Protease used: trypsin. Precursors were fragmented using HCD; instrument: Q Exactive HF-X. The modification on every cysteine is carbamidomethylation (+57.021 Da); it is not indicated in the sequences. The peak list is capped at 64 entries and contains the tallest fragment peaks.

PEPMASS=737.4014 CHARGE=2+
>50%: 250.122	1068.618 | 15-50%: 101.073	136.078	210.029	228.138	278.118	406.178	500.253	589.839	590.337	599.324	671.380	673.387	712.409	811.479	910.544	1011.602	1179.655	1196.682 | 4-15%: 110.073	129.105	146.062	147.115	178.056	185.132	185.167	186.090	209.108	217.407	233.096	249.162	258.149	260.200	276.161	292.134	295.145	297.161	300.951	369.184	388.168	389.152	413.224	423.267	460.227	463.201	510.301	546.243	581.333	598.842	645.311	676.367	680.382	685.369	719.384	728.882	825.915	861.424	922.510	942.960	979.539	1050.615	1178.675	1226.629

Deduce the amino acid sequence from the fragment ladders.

The precursor ion at m/z 737.4014 carries charge 2+, so its neutral mass is 1472.788 Da.

With water plus a proton (19.018) as the starting point, the y ladder from the C-terminus reads:
y1 147.115: +128.097 = K
y2 276.161: +129.046 = E
y3 413.224: +137.063 = H
y4 500.253: +87.029 = S
y5 599.324: +99.071 = V
y6 712.409: +113.085 = L/I
y7 811.479: +99.070 = V
y8 910.544: +99.065 = V
y9 1011.602: +101.058 = T
y10 1068.618: +57.016 = G
y11 1196.682: +128.064 = Q
Spacing between the final y ion and MH+: 277.11 = possibly N + Y

Reading the b ions from the N-terminus, with a proton (1.007) as the start:
b2 278.118: +277.111 = possibly N + Y
b3 406.178: +128.060 = Q
b4 463.201: +57.023 = G

Sequence with mass gaps: [277.111 Da]QGTVVLVSHEK. L is written for L/I.

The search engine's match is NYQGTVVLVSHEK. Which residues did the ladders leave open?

277.111 Da is NY, whose residues add up to 277.106.
Total: 1472.762 Da calculated, 1472.788 Da from the precursor.

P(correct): 0.99
Peak assignments: imm. Q 101.073, imm. H 110.073, y1-H2O 129.105, imm. Y 136.078, y1 147.115, int. QG 186.090, a2 250.122, y2-H2O 258.149, y2 276.161, b2 278.118, int. YQ 292.134, b3-H2O 388.168, b3-NH3 389.152, b3 406.178, y3 413.224, b4 463.201, y4 500.253, b5-H2O 546.243, y11-H2O²⁺ 589.839, y11-H2O²⁺+i 590.337, y11²⁺ 598.842, y5 599.324, b6-H2O 645.311, y12²⁺ 680.382, y6 712.409, parent-NH3²⁺ 728.882, y7 811.479, y8 910.544, y9 1011.602, y10-H2O 1050.615, y10 1068.618, y11-H2O 1178.675, y11-NH3 1179.655, y11 1196.682